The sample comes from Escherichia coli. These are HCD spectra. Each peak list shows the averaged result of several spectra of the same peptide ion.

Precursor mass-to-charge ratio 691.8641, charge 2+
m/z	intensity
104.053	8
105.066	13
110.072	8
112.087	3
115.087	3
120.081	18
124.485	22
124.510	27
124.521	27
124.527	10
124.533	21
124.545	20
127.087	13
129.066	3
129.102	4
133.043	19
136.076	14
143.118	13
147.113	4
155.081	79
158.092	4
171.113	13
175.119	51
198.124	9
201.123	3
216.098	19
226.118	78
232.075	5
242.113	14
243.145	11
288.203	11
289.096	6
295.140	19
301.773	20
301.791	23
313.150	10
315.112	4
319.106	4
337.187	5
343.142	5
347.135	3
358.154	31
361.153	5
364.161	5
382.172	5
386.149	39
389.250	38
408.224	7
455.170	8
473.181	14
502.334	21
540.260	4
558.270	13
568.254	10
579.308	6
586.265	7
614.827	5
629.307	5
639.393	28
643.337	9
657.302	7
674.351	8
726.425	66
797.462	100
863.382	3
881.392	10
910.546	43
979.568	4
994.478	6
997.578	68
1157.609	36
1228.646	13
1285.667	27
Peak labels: 175.119 y1; 288.203 y2; 389.250 y3; 502.334 y4; 639.393 y5; 726.425 y6; 797.462 y7; 910.546 y8; 997.578 y9; 1157.609 y10; 579.308 y10++; 1228.646 y11; 614.827 y11++; 1285.667 y12; 643.337 y12++; 155.081 b2; 226.118 b3; 386.149 b4; 473.181 b5; 586.265 b6; 657.302 b7; 881.392 b9; 994.478 b10; 158.092 y1-NH3; 979.568 y9-H2O; 455.170 b5-H2O; 568.254 b6-H2O; 863.382 b9-H2O; 127.087 a2; 198.124 a3; 358.154 a4; 558.270 a6; 629.307 a7; 129.066 GA internal; 201.123 SL internal; 232.075 AC[+57.0215] internal; 289.096 GAC[+57.0215] internal; 319.106 AC[+57.0215]S internal; 343.142 C[+57.0215]SL-H2O internal; 361.153 C[+57.0215]SL internal; 110.072 imm(H); 112.087 imm(R-NH3); 133.043 imm(C(cam))
Call: PGAC[+57.0215]SLASHITLR [99%]
Theoretical neutral mass: 1381.7136 Da | From protein: Glutathione S-transferase GstA (gstA, P0A9D2) | Position in protein: 7-19 | Species: Escherichia coli | Residues whose order the peaks leave open: none